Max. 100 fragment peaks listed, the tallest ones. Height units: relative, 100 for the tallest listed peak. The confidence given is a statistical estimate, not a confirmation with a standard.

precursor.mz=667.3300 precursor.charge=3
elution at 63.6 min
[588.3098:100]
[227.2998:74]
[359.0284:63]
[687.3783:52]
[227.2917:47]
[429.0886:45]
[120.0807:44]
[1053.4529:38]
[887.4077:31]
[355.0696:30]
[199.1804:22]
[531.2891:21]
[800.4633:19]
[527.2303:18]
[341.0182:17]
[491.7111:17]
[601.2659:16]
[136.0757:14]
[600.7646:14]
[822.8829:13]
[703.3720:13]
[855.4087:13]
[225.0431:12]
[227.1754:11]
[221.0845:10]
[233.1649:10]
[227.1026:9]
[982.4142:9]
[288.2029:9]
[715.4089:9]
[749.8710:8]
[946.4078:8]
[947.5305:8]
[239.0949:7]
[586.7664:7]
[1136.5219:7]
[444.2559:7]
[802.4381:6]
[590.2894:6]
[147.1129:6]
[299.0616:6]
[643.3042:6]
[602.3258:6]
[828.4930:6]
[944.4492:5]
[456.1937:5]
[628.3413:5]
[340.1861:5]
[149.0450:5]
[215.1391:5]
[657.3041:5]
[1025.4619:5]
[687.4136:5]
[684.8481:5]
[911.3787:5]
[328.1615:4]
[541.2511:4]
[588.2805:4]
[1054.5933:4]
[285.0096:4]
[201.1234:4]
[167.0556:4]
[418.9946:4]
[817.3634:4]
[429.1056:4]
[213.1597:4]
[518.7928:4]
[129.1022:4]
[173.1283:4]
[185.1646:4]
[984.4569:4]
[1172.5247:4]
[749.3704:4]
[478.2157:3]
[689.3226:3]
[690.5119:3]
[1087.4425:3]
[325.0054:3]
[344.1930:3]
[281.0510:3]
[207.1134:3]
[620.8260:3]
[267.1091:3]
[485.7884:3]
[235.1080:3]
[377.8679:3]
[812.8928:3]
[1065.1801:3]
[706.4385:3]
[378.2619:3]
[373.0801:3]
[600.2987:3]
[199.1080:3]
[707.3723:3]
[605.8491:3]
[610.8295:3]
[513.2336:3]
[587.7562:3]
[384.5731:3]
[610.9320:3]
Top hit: LLEM[+15.9949]EEQAAFLVGSATPR plus a sodium ion in place of a proton (+21.982 Da), site not determined (very likely)
Protein: Amine oxidase [copper-containing] 3 (AOC3, Q16853) | Protein positions: 568-585 | Species: Homo sapiens
Peak assignments: y4 444.2559, y5 531.2891, y6 588.3098, y7 687.3783, y7^2 344.1930, y8 800.4633, y9 947.5305, y13^2 684.8481, y14^2 749.3704, y15^2 822.8829, y16^2 887.4077, b2 227.1754, b7 911.3787, b8 982.4142, b9 1053.4529, y16-64^2 855.4087, b10-64 1136.5219, a2 199.1804, a9 1025.4619, immonium F 120.0807

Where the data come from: Origin (species): Homo sapiens. Protein cleavage by trypsin. Recorded with HCD fragmentation (instrument: Orbitrap Exploris 480).